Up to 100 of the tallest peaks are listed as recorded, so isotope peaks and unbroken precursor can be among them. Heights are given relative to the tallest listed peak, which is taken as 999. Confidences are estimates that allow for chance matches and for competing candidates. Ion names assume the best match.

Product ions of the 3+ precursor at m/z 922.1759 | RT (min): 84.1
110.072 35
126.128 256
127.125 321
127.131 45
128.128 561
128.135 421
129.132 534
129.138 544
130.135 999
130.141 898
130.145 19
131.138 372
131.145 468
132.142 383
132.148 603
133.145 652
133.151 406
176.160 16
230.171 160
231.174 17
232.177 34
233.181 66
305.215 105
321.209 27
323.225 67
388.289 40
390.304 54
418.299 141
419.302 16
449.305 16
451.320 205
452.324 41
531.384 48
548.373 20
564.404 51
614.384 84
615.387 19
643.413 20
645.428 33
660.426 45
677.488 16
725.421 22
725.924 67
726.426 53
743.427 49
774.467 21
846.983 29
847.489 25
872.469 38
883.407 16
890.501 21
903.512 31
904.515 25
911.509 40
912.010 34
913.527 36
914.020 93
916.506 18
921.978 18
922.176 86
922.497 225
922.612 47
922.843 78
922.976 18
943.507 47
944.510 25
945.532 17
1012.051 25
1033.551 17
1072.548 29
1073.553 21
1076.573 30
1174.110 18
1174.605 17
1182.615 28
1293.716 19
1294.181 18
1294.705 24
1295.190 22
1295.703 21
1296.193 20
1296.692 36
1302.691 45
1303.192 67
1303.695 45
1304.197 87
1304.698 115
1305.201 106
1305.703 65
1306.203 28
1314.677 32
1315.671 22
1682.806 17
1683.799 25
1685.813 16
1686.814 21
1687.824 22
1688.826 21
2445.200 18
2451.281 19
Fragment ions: reporter at 130.135, reporter at 130.141, reporter at 133.145, reporter at 132.148, reporter at 128.128, reporter at 129.138, reporter at 129.132, reporter at 131.145, reporter at 128.135, reporter at 133.151, reporter at 132.142, reporter at 131.138, reporter at 127.125, reporter at 126.128, y1 at 451.320, b1 at 418.299, intact tag at 305.215, precursor+++ at 922.176, y2 at 614.384, b7++ at 725.924, a1 at 390.304, b7++ isotope at 726.426, y3 at 743.427, b2 at 531.384, y5 at 943.507, reporter at 127.131, b3 at 660.426, y1 isotope at 452.324, b10++ at 911.509, y4 at 872.469, b10++ isotope at 912.010, y8 at 1314.677, b5 at 903.512, y6 at 1072.548, b9++ at 846.983, b9++ isotope at 847.489, b5 isotope at 904.515, y5 isotope at 944.510, y3-H2O at 725.421, y8 isotope at 1315.671, b4 at 774.467, y6 isotope at 1073.553, reporter at 130.145, y2 isotope at 615.387, precursor-NH3+++ at 916.506, y14++ at 1174.110, y14++ isotope at 1174.605, b1 isotope at 419.302
Potential peptides:
#1 (+304.21)-ILENEK(+304.21)DLEEAEEYK(+304.21) - 0.99
PTMs: a TMTpro tag on the N-terminus, a TMTpro tag on K6 and a TMTpro tag on K15
Cleavages seen: 12 of 14
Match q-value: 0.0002
From protein: Tubulin-specific chaperone A (TBCA, O75347)
Protein positions: 81-95
Neutral mass: 2763.506 Da
Residues whose order the peaks leave open: K6-D7, L8-E9

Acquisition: Host proteins cross-linked to influenza A haemagglutinin were knocked down by siRNA in A549 cells, and the effect on the host proteome and on haemagglutinin glycosylation after infection was measured. Full proteome and glycopeptide-enriched samples were TMT-labelled, pooled and pre-fractionated before LC-MS/MS; these runs are full-proteome fractions of one TMT set. Sample conditions: organism: Homo sapiens; influenza A virus; strain: A549; material: cells; fraction: F13. The peptides come from proteins digested with trypsin. Spectra were acquired by HCD fragmentation.